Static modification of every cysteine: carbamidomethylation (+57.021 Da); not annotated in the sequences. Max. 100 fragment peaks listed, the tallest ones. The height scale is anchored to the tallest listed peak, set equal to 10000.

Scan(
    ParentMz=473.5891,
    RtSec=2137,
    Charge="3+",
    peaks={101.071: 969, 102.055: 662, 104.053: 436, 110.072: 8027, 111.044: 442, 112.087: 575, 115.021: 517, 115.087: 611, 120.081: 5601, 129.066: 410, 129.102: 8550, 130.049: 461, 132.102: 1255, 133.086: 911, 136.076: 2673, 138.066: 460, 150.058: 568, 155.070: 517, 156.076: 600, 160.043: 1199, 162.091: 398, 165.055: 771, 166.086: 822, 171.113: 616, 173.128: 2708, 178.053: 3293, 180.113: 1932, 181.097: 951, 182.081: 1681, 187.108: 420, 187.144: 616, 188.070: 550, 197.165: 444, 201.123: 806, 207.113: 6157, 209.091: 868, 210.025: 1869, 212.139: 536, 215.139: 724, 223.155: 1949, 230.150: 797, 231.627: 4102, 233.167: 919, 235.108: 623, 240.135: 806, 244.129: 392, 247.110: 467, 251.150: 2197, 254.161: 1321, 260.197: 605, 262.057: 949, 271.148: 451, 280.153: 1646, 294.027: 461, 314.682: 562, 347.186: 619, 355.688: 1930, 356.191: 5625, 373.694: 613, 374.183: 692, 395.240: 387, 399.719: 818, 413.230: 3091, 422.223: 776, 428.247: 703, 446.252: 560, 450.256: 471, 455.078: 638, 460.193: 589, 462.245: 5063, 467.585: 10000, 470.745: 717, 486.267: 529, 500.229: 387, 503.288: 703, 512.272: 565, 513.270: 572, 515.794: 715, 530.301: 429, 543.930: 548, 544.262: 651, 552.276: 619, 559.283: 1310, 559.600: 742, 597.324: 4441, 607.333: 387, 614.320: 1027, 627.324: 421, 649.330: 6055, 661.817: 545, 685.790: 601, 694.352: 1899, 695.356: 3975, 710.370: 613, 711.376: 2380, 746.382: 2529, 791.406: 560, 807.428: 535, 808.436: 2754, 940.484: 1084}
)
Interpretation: QPPRPPPPVRDY
How sure: confident, 99%
Chemical formula: C65H99N19O17
Theoretical neutral mass: 1417.7466 Da
Intensity explained: 29%
Organism: Homo sapiens
Measured neutral mass: 1417.745 Da
Order not shown by the fragments: Q1-P2, P3-R4, V9-D11
Matched peaks: 182.081 y1, 552.276 y4, 649.330 y5, 746.382 y6, 373.694 y6^2, 422.223 y7^2, 940.484 y8, 470.745 y8^2, 597.324 y10^2, 209.091 b2-NH3, 462.245 b4-NH3, 231.627 b4-NH3^2, 280.153 b5-NH3^2, 101.071 a1, 467.585 precursor-H2O^3, 112.087 imm(R-NH3), 136.076 imm(Y)

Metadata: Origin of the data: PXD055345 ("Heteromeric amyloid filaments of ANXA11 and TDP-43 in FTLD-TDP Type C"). Source organism: Homo sapiens. The sample: material: prefrontal cortex, sarkosyl-insoluble filament extract; clinical group: FTLD-TDP type C; extract: sarkosyl-insoluble, chymotrypsin digest; fraction: 2. The protease used was chymotrypsin. Spectra were acquired by HCD fragmentation; the instrument was Q Exactive Plus.